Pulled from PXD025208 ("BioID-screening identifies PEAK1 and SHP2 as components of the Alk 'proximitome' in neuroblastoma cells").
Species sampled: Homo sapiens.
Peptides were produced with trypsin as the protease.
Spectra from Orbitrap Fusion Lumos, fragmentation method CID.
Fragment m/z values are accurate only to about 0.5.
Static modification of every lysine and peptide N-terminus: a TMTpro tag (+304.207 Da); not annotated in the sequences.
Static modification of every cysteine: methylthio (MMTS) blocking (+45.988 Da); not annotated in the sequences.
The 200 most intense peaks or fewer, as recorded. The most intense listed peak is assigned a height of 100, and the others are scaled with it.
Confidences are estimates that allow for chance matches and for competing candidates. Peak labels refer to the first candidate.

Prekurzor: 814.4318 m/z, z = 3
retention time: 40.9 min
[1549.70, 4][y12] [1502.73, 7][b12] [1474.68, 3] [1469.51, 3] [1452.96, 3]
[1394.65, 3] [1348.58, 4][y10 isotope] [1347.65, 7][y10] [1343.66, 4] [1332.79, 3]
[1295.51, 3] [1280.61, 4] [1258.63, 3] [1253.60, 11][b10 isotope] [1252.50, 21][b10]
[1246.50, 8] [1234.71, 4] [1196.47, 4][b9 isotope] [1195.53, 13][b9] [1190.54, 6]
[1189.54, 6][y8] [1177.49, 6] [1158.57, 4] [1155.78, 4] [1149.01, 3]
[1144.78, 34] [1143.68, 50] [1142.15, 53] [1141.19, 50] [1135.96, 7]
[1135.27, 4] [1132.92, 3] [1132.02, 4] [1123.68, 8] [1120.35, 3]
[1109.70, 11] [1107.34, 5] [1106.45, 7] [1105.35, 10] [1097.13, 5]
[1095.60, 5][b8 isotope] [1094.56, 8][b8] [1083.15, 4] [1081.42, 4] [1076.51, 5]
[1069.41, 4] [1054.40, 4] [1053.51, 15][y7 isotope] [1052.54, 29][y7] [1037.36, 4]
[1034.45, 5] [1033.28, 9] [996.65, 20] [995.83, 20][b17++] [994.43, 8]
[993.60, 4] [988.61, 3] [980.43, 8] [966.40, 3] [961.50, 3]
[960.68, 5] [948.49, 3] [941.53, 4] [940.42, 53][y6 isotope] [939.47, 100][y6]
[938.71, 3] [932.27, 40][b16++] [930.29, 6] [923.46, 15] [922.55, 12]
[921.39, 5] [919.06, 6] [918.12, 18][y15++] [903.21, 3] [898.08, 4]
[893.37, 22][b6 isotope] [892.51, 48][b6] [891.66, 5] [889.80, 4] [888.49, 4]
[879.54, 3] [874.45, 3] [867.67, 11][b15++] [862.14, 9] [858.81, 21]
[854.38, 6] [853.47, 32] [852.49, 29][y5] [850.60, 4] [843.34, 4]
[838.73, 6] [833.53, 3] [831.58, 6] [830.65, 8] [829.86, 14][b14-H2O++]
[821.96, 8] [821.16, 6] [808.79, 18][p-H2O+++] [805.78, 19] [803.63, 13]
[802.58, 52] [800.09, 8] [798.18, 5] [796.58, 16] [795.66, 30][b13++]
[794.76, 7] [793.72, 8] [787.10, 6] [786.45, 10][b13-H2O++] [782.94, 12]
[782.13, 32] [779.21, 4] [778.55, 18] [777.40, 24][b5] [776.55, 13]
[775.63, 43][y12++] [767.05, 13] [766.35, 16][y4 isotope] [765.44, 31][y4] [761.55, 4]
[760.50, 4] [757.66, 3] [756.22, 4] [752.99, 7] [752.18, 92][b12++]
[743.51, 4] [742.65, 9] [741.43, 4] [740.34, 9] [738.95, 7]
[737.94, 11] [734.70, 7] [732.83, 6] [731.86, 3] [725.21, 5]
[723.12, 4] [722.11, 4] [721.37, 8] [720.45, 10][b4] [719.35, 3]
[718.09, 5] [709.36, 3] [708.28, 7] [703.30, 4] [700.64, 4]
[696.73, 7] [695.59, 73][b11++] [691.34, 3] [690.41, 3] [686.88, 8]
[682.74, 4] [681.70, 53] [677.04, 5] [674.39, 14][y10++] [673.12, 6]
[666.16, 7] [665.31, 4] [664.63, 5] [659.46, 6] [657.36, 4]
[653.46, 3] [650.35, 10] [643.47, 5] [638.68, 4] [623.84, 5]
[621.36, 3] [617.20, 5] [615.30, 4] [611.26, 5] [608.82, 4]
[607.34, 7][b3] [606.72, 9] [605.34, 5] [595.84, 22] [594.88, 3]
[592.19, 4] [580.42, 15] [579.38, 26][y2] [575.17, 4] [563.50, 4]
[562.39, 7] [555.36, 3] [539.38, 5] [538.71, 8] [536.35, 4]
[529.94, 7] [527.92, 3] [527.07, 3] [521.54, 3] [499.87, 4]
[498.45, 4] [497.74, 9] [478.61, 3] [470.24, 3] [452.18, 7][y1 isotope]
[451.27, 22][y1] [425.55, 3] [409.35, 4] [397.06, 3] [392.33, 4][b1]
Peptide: SSQLGDTTTGHLSSGEQK
Probability: 0.99
PTMs: only the fixed ones | Chemical formula: C89[13C]14H171N25[15N]4O38 | Explained intensity: 42% | Backbone bonds with an ion: 15 of 17 | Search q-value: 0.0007